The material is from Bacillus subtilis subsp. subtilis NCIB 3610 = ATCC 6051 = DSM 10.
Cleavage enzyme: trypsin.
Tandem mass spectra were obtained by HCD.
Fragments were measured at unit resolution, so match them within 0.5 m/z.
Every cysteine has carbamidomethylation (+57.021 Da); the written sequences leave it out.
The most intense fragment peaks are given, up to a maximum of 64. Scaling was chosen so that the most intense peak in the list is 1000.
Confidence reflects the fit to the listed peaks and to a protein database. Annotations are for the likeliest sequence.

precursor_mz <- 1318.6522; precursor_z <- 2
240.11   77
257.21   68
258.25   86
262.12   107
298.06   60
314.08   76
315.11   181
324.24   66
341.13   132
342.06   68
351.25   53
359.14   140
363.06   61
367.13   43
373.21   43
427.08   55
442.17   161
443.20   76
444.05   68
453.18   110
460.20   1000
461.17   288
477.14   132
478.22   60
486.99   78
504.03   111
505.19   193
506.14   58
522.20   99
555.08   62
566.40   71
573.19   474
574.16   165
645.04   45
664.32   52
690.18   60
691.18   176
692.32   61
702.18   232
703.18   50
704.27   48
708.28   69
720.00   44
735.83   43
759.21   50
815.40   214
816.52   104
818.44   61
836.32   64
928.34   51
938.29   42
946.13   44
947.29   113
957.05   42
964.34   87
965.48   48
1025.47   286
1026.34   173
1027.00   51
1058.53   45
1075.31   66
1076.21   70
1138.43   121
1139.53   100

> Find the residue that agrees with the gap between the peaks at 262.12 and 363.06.
The gap amounts to 100.94; the matching residue is threonine (T) at residue mass 101.05.

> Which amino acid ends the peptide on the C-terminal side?
K, lysine.

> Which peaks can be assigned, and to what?
262.12 (y2 +DK) | 363.06 (y3 +T) | 460.20 (y4 +P) | 573.19 (y5 +L) | 702.18 (y6 +E) | 815.40 (y7 +L) | 928.34 (y8 +I) | 1025.47 (y9 +P) | 258.25 (b2 +QE) | 359.14 (b3 +T) | 522.20 (b4 +Y) | 708.28 (b5 +W) | 836.32 (b6 +Q) | 964.34 (b7 +Q) | 442.17 (y4-18) | 240.11 (b2-18) | 341.13 (b3-18) | 504.03 (b4-18) | 505.19 (b4-17) | 690.18 (b5-18) | 691.18 (b5-17) | 818.44 (b6-18) | 947.29 (b7-17) | 1075.31 (b8-17) | 461.17 (y4 M+1) | 506.14 (b4-17 M+1) | 574.16 (y5 M+1) | 692.32 (b5-17 M+1) | 703.18 (y6 M+1) | 816.52 (y7 M+1) | 965.48 (b7 M+1) | 1026.34 (y9 M+1)

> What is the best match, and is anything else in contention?
- QETYWQQQFSGDLPILELPTDK (0.99)

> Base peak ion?
Peak m/z 460.20 -> y4: the last 4 residues (PTDK), charge 1+.

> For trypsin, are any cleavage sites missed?
No missed sites.

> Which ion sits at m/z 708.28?
The peak at m/z 708.28 belongs to b5, i.e. the first 5 residues (QETYW), charge 1+.

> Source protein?
Plipastatin synthase subunit D (ppsD, P94459), residues 1224 to 1245.